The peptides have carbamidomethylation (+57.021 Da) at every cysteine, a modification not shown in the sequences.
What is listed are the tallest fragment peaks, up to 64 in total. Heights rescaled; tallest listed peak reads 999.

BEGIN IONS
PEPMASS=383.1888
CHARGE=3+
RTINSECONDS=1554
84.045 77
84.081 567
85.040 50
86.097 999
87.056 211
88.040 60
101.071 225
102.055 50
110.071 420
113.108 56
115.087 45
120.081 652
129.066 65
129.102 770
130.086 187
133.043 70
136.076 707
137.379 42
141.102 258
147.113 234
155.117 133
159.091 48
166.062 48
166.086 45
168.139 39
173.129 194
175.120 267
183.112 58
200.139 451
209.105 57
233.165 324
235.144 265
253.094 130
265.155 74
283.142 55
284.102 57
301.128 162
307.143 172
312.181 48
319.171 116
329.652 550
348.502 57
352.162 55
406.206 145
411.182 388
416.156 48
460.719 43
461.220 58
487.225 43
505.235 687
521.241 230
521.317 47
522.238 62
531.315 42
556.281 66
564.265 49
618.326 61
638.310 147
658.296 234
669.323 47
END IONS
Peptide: NIVYHDVCK (99%)
Chemical formula: C50H78N14O15S | Monoisotopic mass: 1146.5492 Da | Precursor mass error: -4.0 ppm | Explained intensity: 59% | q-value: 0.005 | Protein match: Glyoxylate reductase/hydroxypyruvate reductase (DPMN_168429, A0A9D4IZM8) | Protein positions: 177-185 | Observed mass: 1146.545 Da | Order not shown by the fragments: N1-I2
Ion assignments: y1+ = 147.11, y2+ = 307.14, y3+ = 406.21, y4+ = 521.24, y5+ = 658.30, y5++ = 329.65, y6++ = 411.18, y7++ = 460.72, y1-H2O+ = 129.10, y1-NH3+ = 130.09, a1+ = 87.06, a2+ = 200.14, HD internal = 253.09, YH internal = 301.13, HDV internal = 352.16, YHD internal = 416.16, imm(K-NH3) = 84.08, imm(L/I) = 86.10, imm(D) = 88.04, imm(H) = 110.07, imm(C(cam)) = 133.04, imm(Y) = 136.08

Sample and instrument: Biological source: Dreissena polymorpha. Cleavage enzyme: trypsin. MS/MS acquired on Q Exactive HF.